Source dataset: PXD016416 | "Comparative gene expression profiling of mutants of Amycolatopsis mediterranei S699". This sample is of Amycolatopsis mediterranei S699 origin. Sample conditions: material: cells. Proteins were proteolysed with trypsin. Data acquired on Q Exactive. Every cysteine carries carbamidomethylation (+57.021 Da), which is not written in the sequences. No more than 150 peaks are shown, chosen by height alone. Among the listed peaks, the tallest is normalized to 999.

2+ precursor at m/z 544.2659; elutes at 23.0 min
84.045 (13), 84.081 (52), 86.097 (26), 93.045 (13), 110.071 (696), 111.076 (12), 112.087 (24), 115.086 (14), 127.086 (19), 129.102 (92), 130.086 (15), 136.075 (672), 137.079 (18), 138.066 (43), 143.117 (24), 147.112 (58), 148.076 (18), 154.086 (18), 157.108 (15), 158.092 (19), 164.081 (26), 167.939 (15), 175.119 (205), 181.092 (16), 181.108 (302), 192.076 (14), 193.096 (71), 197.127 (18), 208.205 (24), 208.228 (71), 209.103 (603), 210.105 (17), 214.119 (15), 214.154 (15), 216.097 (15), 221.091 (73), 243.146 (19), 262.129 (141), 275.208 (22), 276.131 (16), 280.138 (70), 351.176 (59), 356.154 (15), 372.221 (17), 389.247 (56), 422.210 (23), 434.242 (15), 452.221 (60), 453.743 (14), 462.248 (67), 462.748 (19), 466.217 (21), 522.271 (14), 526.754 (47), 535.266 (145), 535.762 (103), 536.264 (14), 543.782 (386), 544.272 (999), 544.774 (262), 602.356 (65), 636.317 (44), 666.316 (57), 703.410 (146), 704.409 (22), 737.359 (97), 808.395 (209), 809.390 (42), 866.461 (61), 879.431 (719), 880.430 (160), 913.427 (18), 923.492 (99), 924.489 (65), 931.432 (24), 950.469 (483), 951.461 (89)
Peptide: HAAAAFQSER, probability 99%
Modified residues: none; Theoretical neutral mass: 1086.5207 Da; Error: -3.1 ppm; Bond coverage: 6 of 9; Protein match: L-carnitine dehydratase/bile acid-inducible protein F (RAM_13450, A0A9R0NV29); Position in protein: 70-79; Observed mass: 1086.517 Da; Stretches of unproven order: F6-E9
Peak annotations: 84.045 imm. E-H2O, 110.071 imm. H, 111.076 imm. H isotope, 112.087 imm. R-NH3, 157.108 y(1)-H2O, 158.092 y(1)-NH3, 175.119 y(1), 181.108 a(2), 209.103 b(2), 210.105 b(2) isotope, 214.119 internal-AAA, 216.097 internal-QS, 262.129 b(3)-H2O, 276.131 internal-FQ, 280.138 b(3), 351.176 b(4), 422.210 b(5), 535.266 precursor-H2O 2+, 666.316 y(5), 737.359 y(6), 808.395 y(7), 879.431 y(8), 880.430 y(8) isotope, 913.427 b(9), 950.469 y(9)